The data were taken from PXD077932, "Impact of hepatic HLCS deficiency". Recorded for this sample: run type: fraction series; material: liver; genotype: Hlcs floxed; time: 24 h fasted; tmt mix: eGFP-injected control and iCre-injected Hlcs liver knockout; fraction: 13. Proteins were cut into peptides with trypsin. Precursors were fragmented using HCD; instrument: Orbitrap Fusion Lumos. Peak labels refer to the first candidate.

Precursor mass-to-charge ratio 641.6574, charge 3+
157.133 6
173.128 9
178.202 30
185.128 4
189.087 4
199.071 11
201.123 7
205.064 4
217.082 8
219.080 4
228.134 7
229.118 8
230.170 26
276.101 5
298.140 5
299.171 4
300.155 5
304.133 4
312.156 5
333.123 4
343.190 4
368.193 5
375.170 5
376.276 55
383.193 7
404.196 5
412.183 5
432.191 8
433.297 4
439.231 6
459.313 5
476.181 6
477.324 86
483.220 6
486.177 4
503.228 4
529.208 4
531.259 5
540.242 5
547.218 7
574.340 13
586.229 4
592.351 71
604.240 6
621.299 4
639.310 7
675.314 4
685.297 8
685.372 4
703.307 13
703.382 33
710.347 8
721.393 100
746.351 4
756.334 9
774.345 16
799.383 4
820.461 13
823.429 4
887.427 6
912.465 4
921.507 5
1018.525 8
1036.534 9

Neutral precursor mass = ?
The expression (m/z − 1.00728) × 3 evaluates to 1921.950 Da.

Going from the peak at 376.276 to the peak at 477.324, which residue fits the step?
gap=101.048; residue=threonine (T); residue mass=101.048

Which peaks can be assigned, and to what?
{"y4": 721.393, "y2": 477.324, "y3": 592.351, "y1": 376.276, "y4-H2O": 703.382, "whole tag": 230.170, "b9": 774.345, "y3-H2O": 574.340, "y5": 820.461, "b8": 703.307, "int DT-H2O": 199.071, "int TV-CO": 173.128, "b9-H2O": 756.334, "y7": 1036.534, "int ID": 229.118, "y7-H2O": 1018.525, "b8-H2O": 685.297, "int DT": 217.082, "b9-CH4SO": 710.347, "int AGV": 228.134, "b8-CH4SO": 639.310, "b6": 547.218, "int TV": 201.123, "b7": 604.240, "int AI-CO": 157.133, "b5": 476.181, "b10": 887.427, "b6-CH4SO": 483.220, "y2-H2O": 459.313, "int AID": 300.155, "y6": 921.507, "b5-CH4SO": 412.183, "b7-CH4SO": 540.242, "int GM[+15.9949]A": 276.101, "int VGM[+15.9949]A": 375.170, "int M[+15.9949]A": 219.080, "b10-CH4SO": 823.429, "a8": 675.314, "int GM[+15.9949]AG": 333.123, "int DT-CO": 189.087, "a9": 746.351, "int GM[+15.9949]": 205.064, "int AI": 185.128, "b6-H2O": 529.208, "int VGM[+15.9949]": 304.133, "int AGVA": 299.171, "b7-H2O": 586.229}

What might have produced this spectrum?
GDVGM[+15.9949]AGVAIDTVEDTK[+229.1629] - high

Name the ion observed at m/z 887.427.
m/z 887.427, ion b10, the first 10 residues (GDVGMAGVAI), charge 1+.

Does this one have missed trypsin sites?
No site was missed.

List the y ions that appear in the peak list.
y1, y2, y3, y4, y5, y6 and y7.